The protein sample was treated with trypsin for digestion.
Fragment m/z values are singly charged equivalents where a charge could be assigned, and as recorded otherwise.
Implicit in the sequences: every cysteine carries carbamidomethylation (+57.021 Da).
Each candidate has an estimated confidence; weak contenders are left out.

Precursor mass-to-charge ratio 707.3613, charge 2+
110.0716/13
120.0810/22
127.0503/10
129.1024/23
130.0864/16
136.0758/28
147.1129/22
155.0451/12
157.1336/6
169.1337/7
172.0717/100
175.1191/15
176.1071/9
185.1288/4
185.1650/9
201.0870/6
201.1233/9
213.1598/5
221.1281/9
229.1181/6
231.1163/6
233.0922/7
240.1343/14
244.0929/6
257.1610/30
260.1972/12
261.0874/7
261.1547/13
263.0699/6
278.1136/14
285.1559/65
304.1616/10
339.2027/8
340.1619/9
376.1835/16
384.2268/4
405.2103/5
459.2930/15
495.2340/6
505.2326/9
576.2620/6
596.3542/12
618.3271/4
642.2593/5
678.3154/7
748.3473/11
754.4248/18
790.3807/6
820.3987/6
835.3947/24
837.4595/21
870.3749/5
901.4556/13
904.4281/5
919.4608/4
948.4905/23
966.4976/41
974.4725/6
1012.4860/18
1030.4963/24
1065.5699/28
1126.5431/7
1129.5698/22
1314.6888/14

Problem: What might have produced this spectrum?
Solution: GNIVEM[Oxidation]GTHAQLK
Conf.: near certain, 99%

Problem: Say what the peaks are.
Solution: 172.0717 b2, 285.1559 b3, 966.4976 y9-CH4SO, 257.1610 a3, 1065.5699 y10-CH4SO, 1030.4963 y9, 129.1024 y1-H2O, 1129.5698 y10, 147.1129 y1, 837.4595 y8-CH4SO, 754.4248 y7, 1012.4860 y9-H2O, 130.0864 y1-NH3, 459.2930 y4, 110.0716 imm H, 901.4556 y8, 260.1972 y2, 596.3542 y5, 155.0451 b2-NH3, 185.1650 internal-IV-CO, 201.1233 internal-VE-CO, 229.1181 internal-VE, 213.1598 internal-IV, 384.2268 b4

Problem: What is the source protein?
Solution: Mitochondrial potassium channel ATP-binding subunit (SFRICE_002695, A0A2H1VIQ3, Spodoptera frugiperda), residues 663 to 675; the same sequence is also encoded elsewhere (other genes: 1).

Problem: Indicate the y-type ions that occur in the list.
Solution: y1, y2, y4, y5, y7, y8, y9 and y10.

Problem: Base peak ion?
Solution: The peak at m/z 172.0717 comes from b2, that is, the first 2 residues (GN), charge 1+.

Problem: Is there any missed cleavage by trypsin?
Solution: Missed cleavages: none.